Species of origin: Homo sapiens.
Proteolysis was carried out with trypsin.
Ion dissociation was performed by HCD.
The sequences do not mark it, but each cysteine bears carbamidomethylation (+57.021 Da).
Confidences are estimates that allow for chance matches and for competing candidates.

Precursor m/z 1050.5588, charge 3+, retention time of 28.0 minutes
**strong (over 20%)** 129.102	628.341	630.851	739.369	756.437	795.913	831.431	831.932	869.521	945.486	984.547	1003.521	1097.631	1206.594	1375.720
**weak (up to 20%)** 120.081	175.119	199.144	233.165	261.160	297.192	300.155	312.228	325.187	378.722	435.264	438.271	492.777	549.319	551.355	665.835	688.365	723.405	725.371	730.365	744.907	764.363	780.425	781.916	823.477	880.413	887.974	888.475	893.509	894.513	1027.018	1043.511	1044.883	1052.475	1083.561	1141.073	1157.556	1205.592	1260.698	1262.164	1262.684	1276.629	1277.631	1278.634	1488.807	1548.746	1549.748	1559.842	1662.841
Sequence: FLKEERAEPETFLALDYLDIKPINER - 99%
Modified residues: none
Elemental formula: C144H225N35O44
Matched intensity: 73%
Bonds covered: 14 of 25
Taxon: Homo sapiens
What each peak is: y1 at 175.119 | y5 at 628.341 | y6 at 756.437 | y6++ at 378.722 | y7 at 869.521 | y7++ at 435.264 | y8 at 984.547 | y8++ at 492.777 | y9 at 1097.631 | y9++ at 549.319 | y10 at 1260.698 | y10++ at 630.851 | y11 at 1375.720 | y11++ at 688.365 | y12 at 1488.807 | y12++ at 744.907 | y13 at 1559.842 | y13++ at 780.425 | b2 at 261.160 | b8 at 1003.521 | b11++ at 665.835 | b12++ at 739.369 | b13++ at 795.913 | b14++ at 831.431 | b15++ at 887.974 | b16++ at 945.486 | b17++ at 1027.018 | b18++ at 1083.561 | b19++ at 1141.073 | b12-H2O++ at 730.365 | a2 at 233.165 | p-NH3+++ at 1044.883 | int ALD at 300.155 | int PIN at 325.187 | imm. F at 120.081 | b14++ isotope at 831.932 | b15++ isotope at 888.475